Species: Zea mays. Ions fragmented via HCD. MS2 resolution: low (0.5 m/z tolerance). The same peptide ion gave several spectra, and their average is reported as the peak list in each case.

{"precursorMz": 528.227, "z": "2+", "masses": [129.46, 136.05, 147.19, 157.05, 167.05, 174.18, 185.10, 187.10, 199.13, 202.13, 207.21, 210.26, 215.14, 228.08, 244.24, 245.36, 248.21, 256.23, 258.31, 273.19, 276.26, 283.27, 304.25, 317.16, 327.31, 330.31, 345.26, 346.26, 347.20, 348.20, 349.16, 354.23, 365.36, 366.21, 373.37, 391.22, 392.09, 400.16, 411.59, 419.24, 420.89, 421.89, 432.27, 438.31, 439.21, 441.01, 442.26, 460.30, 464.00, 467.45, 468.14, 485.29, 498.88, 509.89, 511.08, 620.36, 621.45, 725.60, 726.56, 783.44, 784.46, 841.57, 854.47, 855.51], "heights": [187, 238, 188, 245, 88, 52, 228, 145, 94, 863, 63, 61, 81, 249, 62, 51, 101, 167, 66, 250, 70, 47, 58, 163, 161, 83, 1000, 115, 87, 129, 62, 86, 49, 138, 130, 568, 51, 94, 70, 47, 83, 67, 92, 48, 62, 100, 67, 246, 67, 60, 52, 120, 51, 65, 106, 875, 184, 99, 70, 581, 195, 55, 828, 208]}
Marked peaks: 147.19 y1 +K, 248.21 y2 +T, 345.26 y3 +P, 460.30 y4 +D, 620.36 y5 +C[Carbamidomethyl], 783.44 y6 +Y, 854.47 y7 +A, 202.13 b2 +SN, 273.19 b3 +A, 327.31 y3-H2O, 185.10 b2-NH3, 256.23 b3-NH3, 419.24 b4-NH3, 174.18 a2, 136.05 Imm-Y, 621.45 y5 13C, 784.46 y6 13C, 855.51 y7 13C
Proposed peptide: SNAYC[Carbamidomethyl]DPTK
Assignment confidence: 99%
Competing matches: none
Molecular formula: C43H66N12O17S; Share of listed intensity explained: 58%; Protein: Endochitinase B (CHIB, P29023); Residues: 158-166